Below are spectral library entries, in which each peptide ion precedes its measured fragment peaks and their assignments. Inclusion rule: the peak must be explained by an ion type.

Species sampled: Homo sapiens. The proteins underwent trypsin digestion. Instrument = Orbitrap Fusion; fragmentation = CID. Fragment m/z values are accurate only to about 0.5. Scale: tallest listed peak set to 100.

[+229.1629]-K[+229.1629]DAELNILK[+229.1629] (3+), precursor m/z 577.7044
351.9=77 b(2)^2,376.3=52 y(1),451.9=79 b(4)^2
489.3=74 y(2),490.3=19 y(2)+i,508.5=53 b(5)^2
565.4=100 b(6)^2,571.9=83 precursor-H2O^3,602.6=25 y(3)
622.0=97 b(7)^2,716.5=21 y(4),958.6=7 y(6)
1029.7=22 y(7),1030.7=16 y(7)+i
Match confidence: firm

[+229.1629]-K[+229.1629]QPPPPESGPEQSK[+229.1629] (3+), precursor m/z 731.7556
406.8=28 b(3)^2,455.4=24 b(4)^2,463.3=25 y(2)
587.4=27 b(1),591.4=22 y(3),617.1=39 b(7)^2
643.0=47 y(10)^2,660.6=33 b(8)^2,688.8=31 b(9)^2
691.5=43 y(11)^2,715.5=100 b(2),716.5=47 b(2)+i
720.6=38 y(4),740.1=32 y(12)^2,802.2=25 b(11)^2
817.5=41 y(5),818.4=14 y(5)+i,866.1=21 b(12)^2
874.5=31 y(6),875.5=10 y(6)+i,961.5=26 y(7)
1187.6=25 y(9),1188.6=18 y(9)+i,1284.7=30 y(10)
1285.7=17 y(10)+i
Match confidence: firm